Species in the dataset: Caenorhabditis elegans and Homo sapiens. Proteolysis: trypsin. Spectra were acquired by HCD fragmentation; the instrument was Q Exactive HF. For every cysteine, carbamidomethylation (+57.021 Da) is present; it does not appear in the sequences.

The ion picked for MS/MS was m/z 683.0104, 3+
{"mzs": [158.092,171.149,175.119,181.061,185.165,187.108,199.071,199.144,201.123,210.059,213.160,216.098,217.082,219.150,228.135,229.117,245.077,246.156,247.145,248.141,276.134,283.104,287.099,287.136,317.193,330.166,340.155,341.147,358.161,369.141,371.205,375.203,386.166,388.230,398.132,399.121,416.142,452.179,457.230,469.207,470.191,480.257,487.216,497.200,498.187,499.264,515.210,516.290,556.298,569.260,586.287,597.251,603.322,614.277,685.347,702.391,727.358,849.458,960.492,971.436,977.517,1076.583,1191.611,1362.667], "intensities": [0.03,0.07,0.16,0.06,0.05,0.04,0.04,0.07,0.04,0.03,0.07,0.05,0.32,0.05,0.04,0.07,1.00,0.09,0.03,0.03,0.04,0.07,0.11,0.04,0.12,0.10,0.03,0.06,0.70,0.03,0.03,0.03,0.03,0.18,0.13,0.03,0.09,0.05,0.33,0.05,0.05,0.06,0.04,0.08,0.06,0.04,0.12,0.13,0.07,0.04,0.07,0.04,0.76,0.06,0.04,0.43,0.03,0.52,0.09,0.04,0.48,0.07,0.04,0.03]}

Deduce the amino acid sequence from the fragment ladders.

With m/z 683.0104 and charge 3+, the precursor has a neutral mass of 2046.009 Da.

Series: y; read from: C-terminus; start: water plus a proton (19.018):
y1 175.119: +156.101 = R
y2 246.156: +71.037 = A
y3 317.193: +71.037 = A
y4 388.230: +71.037 = A
y5 516.290: +128.060 = Q
y6 603.322: +87.032 = S
y7 702.391: +99.069 = V
y8 849.458: +147.067 = F
y9 977.517: +128.059 = Q
y10 1076.583: +99.066 = V
y11 1191.611: +115.028 = D
y13 1362.667: +171.056 = a gap (could be G + N, in either order)
Going from the last y ion to the whole peptide (MH+): 684.35 = an unassigned stretch

b fragments, read from the N-terminus, starting with one proton (1.007):
b2 245.077: +244.070 = a gap (could be D + E, or M(+15.99) + P, in either order)
b3 358.161: +113.084 = L/I
b4 457.230: +99.069 = V
b5 556.298: +99.068 = V
b6 685.347: +129.049 = E
b 971.436: +286.089 = an unassigned stretch

Putting the steps together: <gap 244.070>LVVE<gap 171.056>DVQFVSQAAAR. This is not a full sequence. I and L are not distinguished.

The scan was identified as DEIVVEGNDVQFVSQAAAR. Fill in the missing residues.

244.070: DE, 244.070 by calculation
171.056: GN, 171.064 by calculation
Whole peptide: calculated 2046.002 Da, measured 2046.009.

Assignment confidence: very strong, 99%
Matched peaks: 158.092 (y1-NH3); 171.149 (VV-CO internal); 175.119 (y1); 185.165 (IV-CO internal); 187.108 (VS internal); 199.144 (VV internal); 201.123 (VE-CO internal); 213.160 (IV internal); 216.098 (SQ internal); 217.082 (a2); 219.150 (FV-CO internal); 228.135 (VQ internal); 229.117 (VE internal); 245.077 (b2); 246.156 (y2); 247.145 (FV internal); 248.141 (QF-CO internal); 276.134 (QF internal); 287.099 (GND internal); 287.136 (SQA internal); 317.193 (y3); 330.166 (a3); 358.161 (b3); 371.205 (y4-NH3); 375.203 (VQF internal); 386.166 (GNDV internal); 388.230 (y4); 416.142 (EGND internal); 457.230 (b4); 480.257 (y9-H2O^2); 499.264 (y5-NH3); 516.290 (y5); 556.298 (b5); 603.322 (y6); 685.347 (b6); 702.391 (y7); 849.458 (y8); 960.492 (y9-NH3); 971.436 (b9); 977.517 (y9); 1076.583 (y10); 1191.611 (y11); 1362.667 (y13)